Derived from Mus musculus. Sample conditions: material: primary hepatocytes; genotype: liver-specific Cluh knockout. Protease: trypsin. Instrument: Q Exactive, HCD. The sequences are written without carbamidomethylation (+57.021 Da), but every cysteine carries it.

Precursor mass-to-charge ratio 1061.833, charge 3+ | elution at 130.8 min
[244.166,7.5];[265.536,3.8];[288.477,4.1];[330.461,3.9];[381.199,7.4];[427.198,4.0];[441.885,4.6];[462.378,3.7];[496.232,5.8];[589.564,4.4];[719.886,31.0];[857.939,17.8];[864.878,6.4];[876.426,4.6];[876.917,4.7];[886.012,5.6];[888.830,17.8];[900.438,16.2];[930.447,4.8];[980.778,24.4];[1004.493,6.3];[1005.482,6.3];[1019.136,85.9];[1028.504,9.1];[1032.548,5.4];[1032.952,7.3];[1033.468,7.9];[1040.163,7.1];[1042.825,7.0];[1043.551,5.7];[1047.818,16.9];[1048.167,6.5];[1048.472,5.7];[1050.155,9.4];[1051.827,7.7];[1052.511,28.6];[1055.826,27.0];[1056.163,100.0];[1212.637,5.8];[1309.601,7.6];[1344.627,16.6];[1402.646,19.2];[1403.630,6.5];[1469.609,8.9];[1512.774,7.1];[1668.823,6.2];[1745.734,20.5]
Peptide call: SHRDAGASTYMYEFEYRPSFVSAMRPK (confidence 60%)
Neutral mass: 3182.477 Da
Marked peaks:
[244.166,7.5] y2;[265.536,3.8] ?;[288.477,4.1] ?;[330.461,3.9] ?;[381.199,7.4] b3;[427.198,4.0] ?;[441.885,4.6] ?;[462.378,3.7] ?;[496.232,5.8] b4;[589.564,4.4] ?;[719.886,31.0] y12++;[857.939,17.8] y14++;[864.878,6.4] ?;[876.426,4.6] ?;[876.917,4.7] ?;[886.012,5.6] ?;[888.830,17.8] ?;[900.438,16.2] ?;[930.447,4.8] ?;[980.778,24.4] ?;[1004.493,6.3] ?;[1005.482,6.3] ?;[1019.136,85.9] ?;[1028.504,9.1] ?;[1032.548,5.4] ?;[1032.952,7.3] b17++;[1033.468,7.9] ?;[1040.163,7.1] ?;[1042.825,7.0] ?;[1043.551,5.7] ?;[1047.818,16.9] ?;[1048.167,6.5] ?;[1048.472,5.7] ?;[1050.155,9.4] ?;[1051.827,7.7] ?;[1052.511,28.6] ?;[1055.826,27.0] precursor-H2O+++;[1056.163,100.0] precursor-NH3+++;[1212.637,5.8] ?;[1309.601,7.6] ?;[1344.627,16.6] y23++;[1402.646,19.2] ?;[1403.630,6.5] ?;[1469.609,8.9] b13;[1512.774,7.1] ?;[1668.823,6.2] ?;[1745.734,20.5] b15